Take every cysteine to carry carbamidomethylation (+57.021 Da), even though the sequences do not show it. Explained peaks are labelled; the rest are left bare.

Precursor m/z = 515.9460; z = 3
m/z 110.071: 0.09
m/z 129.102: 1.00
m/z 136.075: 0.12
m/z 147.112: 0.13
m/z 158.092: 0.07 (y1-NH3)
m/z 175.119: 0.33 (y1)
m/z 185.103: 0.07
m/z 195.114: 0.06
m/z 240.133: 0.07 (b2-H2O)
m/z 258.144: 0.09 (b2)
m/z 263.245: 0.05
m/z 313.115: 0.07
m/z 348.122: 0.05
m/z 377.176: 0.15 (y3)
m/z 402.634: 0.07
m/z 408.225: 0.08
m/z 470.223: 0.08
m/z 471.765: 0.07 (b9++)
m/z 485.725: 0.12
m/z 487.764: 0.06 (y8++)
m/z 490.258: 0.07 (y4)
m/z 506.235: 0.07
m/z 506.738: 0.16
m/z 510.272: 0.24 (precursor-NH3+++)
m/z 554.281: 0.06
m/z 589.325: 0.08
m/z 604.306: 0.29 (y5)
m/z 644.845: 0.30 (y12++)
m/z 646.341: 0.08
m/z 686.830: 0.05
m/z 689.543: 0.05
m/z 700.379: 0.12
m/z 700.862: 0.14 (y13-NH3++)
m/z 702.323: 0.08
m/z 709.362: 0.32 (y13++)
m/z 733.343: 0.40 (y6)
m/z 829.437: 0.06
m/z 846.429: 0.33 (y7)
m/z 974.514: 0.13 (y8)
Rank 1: KEGGSLKLENLSDR
Confidence: almost certain, 99%
Chemical formula: C64H112N20O24
Theoretical neutral mass: 1544.8158 Da
Error: +0.2 ppm
Matched intensity: 52%
Taxon: Bacillus atrophaeus
Order not fixed by the main ion series: G3-L6, S12-D13

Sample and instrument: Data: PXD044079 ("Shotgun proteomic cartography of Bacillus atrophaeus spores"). The analysed material came from Bacillus atrophaeus ATCC 9372. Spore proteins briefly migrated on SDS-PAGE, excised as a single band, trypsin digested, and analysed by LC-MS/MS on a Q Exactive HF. Experimental condition: strain: ATCC 9372; material: spores; extract: SDS-PAGE single band, trypsin digest. The protein sample was treated with trypsin for digestion. Data acquired on Q Exactive HF.